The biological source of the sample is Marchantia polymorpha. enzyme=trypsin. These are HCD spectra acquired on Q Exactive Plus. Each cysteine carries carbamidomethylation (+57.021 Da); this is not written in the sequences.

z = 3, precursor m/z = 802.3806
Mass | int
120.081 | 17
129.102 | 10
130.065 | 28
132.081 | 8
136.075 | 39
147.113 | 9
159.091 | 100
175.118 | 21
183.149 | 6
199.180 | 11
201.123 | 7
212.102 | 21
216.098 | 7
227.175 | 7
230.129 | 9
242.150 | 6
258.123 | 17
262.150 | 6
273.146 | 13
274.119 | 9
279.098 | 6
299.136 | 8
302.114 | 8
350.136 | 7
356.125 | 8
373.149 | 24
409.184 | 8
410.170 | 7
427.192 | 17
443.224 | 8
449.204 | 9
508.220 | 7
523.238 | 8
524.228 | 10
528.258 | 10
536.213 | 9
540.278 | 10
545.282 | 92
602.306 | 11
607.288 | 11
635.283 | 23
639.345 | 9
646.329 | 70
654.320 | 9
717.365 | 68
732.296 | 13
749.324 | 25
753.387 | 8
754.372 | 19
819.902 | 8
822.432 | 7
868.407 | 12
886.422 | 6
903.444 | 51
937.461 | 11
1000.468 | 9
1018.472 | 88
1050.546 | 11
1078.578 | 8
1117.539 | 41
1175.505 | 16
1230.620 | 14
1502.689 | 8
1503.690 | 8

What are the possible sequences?
WADYVNPNSQLVDWATPWSR [secure, 99%]

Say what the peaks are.
  159.091 Imm-W
  545.282 y4
  1018.472 y8
  646.329 y5
  717.365 y6
  903.444 y7
  1117.539 y9
  136.075 Imm-Y
  749.324 b6
  373.149 b3
  635.283 b5
  212.102 internal NP
  175.118 y1
  427.192 internal PNSQ
  258.123 b2
  1175.505 b10
  1230.620 y10
  732.296 b6-NH3
  273.146 y4^2
  607.288 a5
  528.258 y4-NH3
  540.278 internal PNSQL
  230.129 a2
  1000.468 y8-H2O
  536.213 b4
  274.119 internal WS
  449.204 internal ADYV
  639.345 internal PNSQLV
  443.224 y7-H2O^2
  302.114 internal DW
  819.902 y14-H2O^2
  1503.690 b13 isotope
  299.136 internal PNS
  1502.689 b13
  508.220 a4
  216.098 internal SQ
  350.136 internal ADY
  262.150 y2
  242.150 internal QL
  279.098 internal DY
  886.422 y7-NH3

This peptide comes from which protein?
Chlorophyll a-b binding protein, chloroplastic (AXG93_3457s1140, A0A176VZD6), residues 172 to 191.

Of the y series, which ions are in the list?
y1, y2, y4, y5, y6, y7, y8, y9 and y10.

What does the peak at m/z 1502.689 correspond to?
m/z 1502.689: b13, the first 13 residues (WADYVNPNSQLVD), charge 1+.